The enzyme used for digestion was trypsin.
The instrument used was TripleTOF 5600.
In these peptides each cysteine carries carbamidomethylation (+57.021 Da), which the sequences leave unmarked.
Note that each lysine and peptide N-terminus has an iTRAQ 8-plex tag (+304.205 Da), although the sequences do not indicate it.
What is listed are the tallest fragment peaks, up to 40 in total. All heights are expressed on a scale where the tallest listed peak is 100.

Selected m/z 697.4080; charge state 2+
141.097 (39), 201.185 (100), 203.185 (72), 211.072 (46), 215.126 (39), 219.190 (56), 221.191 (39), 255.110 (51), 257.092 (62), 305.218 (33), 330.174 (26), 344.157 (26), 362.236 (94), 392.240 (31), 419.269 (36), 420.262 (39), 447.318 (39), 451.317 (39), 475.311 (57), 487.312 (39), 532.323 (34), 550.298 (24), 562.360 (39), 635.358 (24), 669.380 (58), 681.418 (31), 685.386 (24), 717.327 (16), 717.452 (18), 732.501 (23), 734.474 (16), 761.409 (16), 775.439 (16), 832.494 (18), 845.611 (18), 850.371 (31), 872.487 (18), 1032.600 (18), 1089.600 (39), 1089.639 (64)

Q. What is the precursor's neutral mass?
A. 1392.801 Da, obtained as 2 × (m/z − 1.00728).

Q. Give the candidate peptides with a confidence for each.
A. GLSFYAK 0.95

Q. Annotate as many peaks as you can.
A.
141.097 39 unassigned
201.185 100 unassigned
203.185 72 unassigned
211.072 46 unassigned
215.126 39 unassigned
219.190 56 unassigned
221.191 39 unassigned
255.110 51 unassigned
257.092 62 unassigned
305.218 33 unassigned
330.174 26 unassigned
344.157 26 unassigned
362.236 94 b(1)
392.240 31 unassigned
419.269 36 unassigned
420.262 39 unassigned
447.318 39 a(2)
451.317 39 y(1)
475.311 57 b(2)
487.312 39 unassigned
532.323 34 unassigned
550.298 24 unassigned
562.360 39 b(3)
635.358 24 unassigned
669.380 58 unassigned
681.418 31 unassigned
685.386 24 unassigned
717.327 16 unassigned
717.452 18 unassigned
732.501 23 unassigned
734.474 16 unassigned
761.409 16 unassigned
775.439 16 unassigned
832.494 18 y(4)
845.611 18 unassigned
850.371 31 unassigned
872.487 18 b(5)
1032.600 18 y(6)
1089.600 39 unassigned
1089.639 64 unassigned

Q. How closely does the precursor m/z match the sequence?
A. Theoretical m/z = 697.4186, thus error = -15.2 ppm.